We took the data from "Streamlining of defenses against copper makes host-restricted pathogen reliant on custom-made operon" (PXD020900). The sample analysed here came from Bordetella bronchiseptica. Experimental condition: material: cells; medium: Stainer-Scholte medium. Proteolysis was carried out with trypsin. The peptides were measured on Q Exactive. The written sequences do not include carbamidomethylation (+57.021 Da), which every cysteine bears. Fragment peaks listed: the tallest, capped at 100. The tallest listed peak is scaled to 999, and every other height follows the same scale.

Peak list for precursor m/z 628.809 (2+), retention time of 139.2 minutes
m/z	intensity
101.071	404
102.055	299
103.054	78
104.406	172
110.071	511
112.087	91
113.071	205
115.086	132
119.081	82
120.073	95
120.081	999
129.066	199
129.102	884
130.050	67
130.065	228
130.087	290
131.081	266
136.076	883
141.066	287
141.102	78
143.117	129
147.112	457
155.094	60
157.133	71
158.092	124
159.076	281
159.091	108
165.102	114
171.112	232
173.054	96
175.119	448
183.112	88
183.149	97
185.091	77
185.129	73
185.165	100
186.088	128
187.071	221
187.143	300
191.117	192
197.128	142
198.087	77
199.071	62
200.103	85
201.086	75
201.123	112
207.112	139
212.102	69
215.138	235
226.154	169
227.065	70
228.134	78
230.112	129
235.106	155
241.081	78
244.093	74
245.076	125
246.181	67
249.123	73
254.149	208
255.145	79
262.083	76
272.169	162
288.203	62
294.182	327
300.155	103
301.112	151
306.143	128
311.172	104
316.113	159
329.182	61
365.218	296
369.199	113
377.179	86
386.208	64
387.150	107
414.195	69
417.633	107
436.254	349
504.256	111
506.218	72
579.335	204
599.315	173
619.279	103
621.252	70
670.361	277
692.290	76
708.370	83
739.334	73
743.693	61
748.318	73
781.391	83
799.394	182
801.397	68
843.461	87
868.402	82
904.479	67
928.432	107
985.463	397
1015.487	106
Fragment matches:
ion	m/z
imm(E)	102.055
imm(F)	120.081
y1-H2O	129.102
y1-NH3	130.087
a2	131.081
imm(Y)	136.076
b2-H2O	141.066
y1	147.112
b2	159.076
b3-H2O	254.149
y2	294.182
int. LGE	300.155
int. AYA	306.143
b4-H2O	311.172
int. GEE	316.113
b4	329.182
y3	365.218
int. AYAA	377.179
int. GEEA	387.150
y4	436.254
y5	599.315
y6	670.361
y7-H2O	781.391
y7	799.394
y8	928.432
y9	985.463
Top hit: GTLGEEAYAAFK (confident, 99%)
Share of listed intensity explained: 46%; Organism: Bordetella bronchiseptica; Precursor neutral mass: 1255.603 Da; Residues whose order the peaks leave open: G1-T2